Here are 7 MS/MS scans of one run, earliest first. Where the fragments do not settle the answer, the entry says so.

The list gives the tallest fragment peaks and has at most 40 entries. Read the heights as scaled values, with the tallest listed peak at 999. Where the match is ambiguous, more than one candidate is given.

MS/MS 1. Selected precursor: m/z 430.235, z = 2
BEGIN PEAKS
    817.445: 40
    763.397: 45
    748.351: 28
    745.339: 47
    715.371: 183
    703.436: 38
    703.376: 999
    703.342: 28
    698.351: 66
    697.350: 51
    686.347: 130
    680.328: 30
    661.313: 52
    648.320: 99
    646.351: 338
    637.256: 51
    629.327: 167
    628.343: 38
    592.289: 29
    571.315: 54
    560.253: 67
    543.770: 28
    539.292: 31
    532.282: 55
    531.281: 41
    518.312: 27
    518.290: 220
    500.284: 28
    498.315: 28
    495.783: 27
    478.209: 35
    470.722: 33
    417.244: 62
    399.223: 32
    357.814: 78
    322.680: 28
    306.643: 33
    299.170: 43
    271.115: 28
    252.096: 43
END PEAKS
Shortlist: {"(+57.02)-VGQTIER": "fairly confident"}
Modifications: carbamidomethylation on the N-terminus | Monoisotopic mass: 858.4559 Da | Taxon: Homo sapiens | Neutral mass: 858.455 Da
Identified fragments: [(417.24, "y3"), (518.29, "y4"), (646.35, "y5"), (703.38, "y6"), (500.28, "y4-H2O"), (628.34, "y5-H2O"), (629.33, "y5-NH3"), (686.35, "y6-NH3"), (539.29, "b5-NH3")]

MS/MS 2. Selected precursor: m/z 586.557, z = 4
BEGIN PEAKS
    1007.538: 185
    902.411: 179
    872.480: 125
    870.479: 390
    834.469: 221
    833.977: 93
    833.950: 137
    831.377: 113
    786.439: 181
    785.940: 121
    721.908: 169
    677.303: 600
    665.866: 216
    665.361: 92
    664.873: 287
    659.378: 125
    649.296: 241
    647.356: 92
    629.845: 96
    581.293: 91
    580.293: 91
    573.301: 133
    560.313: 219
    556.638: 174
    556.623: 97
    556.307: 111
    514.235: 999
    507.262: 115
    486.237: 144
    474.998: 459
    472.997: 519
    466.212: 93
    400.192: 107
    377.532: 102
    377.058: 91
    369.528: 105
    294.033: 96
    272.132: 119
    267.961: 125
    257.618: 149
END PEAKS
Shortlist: {"RDQNYPGAIAIHHPNVAE(+57.02)KR": "tentative", "RDQNYPGAIAIHHPNVAEK(+57.02)R": "doubtful"}
Neutral mass: 2342.199 Da
Identified fragments, taking the likeliest candidate: [(560.31, "y4"), (659.38, "y5"), (870.48, "y7"), (1007.54, "y8"), (664.87, "y11^2"), (833.95, "y15^2"), (556.31, "y15^3"), (272.13, "b2"), (400.19, "b3"), (514.24, "b4"), (257.62, "b4^2"), (677.30, "b5"), (831.38, "b7"), (902.41, "b8"), (486.24, "a4"), (556.64, "y15^3 M+1")]

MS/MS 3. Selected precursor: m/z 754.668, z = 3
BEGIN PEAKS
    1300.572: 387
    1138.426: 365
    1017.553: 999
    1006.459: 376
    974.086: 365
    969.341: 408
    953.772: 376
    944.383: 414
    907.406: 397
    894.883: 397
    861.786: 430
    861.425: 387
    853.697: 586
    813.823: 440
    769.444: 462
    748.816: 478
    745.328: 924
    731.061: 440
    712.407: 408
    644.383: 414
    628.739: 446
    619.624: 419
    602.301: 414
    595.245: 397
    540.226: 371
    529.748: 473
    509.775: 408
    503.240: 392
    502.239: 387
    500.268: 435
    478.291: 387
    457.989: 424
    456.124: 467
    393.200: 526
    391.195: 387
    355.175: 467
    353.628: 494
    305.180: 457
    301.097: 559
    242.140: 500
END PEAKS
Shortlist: {"(+57.02)-HWDQDDDFEFTGSHLTVR": "doubtful"}
Neutral mass: 2260.982 Da
Identified fragments: [(712.41, "y6"), (769.44, "y7"), (1017.55, "y9"), (969.34, "b7"), (944.38, "b15^2"), (500.27, "y9-H2O^2")]

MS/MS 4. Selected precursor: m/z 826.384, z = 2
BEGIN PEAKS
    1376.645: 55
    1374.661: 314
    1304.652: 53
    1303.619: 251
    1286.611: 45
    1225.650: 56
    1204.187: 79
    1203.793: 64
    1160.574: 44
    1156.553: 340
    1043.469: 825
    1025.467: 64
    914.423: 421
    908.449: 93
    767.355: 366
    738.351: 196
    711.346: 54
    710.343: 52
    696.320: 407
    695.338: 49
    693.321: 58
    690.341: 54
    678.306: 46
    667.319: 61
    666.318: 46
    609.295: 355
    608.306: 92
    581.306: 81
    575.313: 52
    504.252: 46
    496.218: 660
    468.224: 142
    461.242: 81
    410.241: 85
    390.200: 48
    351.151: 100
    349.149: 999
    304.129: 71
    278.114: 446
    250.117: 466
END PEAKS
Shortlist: {"(+57.02)-GYAFIEFASFEDAK": "leaning"}
Neutral mass: 1650.753 Da
Identified fragments: [(696.32, "y6"), (767.36, "y7"), (914.42, "y8"), (1156.55, "y10"), (1303.62, "y11"), (1374.66, "y12"), (278.11, "b2"), (349.15, "b3"), (496.22, "b4"), (609.30, "b5"), (738.35, "b6"), (1043.47, "b9"), (678.31, "y6-H2O"), (1025.47, "b9-H2O"), (250.12, "a2"), (468.22, "a4"), (581.31, "a5"), (390.20, "int(FIE)"), (461.24, "int(AFIE)")]

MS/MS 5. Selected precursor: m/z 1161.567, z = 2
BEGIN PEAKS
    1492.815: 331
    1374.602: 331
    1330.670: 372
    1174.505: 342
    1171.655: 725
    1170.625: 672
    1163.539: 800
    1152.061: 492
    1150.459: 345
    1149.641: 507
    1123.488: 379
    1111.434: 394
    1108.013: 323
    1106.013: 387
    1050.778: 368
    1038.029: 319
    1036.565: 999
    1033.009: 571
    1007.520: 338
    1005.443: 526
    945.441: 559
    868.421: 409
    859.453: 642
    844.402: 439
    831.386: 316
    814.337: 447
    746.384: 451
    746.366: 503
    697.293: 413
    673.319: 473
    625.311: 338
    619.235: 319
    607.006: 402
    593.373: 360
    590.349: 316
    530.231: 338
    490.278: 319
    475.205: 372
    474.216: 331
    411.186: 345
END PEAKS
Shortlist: {"IGSSELQEFC(+57.02)PTILQQLDSR via the M+1 peak": "leaning", "IGSSELQ(+0.98)EFC(+57.02)PTILQQLDSR": "doubtful"}
Taxon: Homo sapiens | Neutral mass: 2321.119 Da (M+1 peak)
Identified fragments, taking the likeliest candidate: [(746.38, "y6"), (859.45, "y7"), (1170.63, "y10"), (1330.67, "y11"), (474.22, "b5"), (844.40, "b8"), (1152.06, "precursor-H2O^2")]

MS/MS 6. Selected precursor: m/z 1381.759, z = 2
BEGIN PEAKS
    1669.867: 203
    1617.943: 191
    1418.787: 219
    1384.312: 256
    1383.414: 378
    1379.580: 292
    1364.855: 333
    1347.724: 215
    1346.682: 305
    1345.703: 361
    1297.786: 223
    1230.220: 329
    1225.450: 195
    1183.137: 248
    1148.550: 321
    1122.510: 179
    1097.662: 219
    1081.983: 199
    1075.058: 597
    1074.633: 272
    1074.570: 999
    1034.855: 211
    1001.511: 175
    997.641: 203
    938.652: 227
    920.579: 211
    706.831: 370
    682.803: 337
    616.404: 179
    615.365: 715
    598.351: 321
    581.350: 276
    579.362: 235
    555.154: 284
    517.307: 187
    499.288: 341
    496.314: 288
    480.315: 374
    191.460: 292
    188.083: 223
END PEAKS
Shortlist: not identified
Neutral mass: 2761.503 Da

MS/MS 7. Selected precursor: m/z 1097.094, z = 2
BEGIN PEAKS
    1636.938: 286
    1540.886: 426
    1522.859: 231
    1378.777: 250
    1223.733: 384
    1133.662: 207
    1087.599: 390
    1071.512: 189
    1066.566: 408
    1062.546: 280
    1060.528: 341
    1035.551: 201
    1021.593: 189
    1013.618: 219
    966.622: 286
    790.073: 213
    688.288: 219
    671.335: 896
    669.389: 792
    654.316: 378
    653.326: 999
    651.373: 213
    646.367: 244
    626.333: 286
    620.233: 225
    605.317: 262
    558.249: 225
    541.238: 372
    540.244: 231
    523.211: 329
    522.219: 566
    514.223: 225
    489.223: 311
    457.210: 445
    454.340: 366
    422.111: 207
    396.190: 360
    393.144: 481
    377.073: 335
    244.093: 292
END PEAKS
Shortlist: {"(+57.02)-VDQGTLFELILAANYLDIK": "tentative"}
Neutral mass: 2192.173 Da
Identified fragments: [(651.37, "y5"), (1133.66, "y10"), (1522.86, "y13"), (457.21, "b4"), (558.25, "b5"), (671.34, "b6"), (1060.53, "b9"), (540.24, "b5-H2O"), (653.33, "b6-H2O"), (654.32, "b6-NH3")]

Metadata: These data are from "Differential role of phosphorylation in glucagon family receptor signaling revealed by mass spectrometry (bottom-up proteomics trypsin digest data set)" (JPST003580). Source organism: Homo sapiens. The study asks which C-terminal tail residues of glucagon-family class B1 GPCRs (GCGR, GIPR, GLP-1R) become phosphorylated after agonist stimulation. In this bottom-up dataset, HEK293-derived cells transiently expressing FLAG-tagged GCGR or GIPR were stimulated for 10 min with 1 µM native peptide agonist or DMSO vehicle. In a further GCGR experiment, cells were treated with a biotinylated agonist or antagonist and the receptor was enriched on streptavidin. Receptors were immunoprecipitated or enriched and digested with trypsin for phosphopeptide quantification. FreeStyle 293-F lysates; anti-FLAG (or streptavidin) enrichment on AssayMap Bravo; reduction, alkylation, trypsin/Lys-C digest; nanoElute C18 80 min gradient on timsTOF Pro, DDA-PASEF and DIA-PASEF; Mascot search and Skyline quantification. Experimental condition: strain: FreeStyle 293-F; material: cells; treatment: GIP (1-42); dose: 1 µM; time: 10 min. Peptides were generated by digestion with trypsin.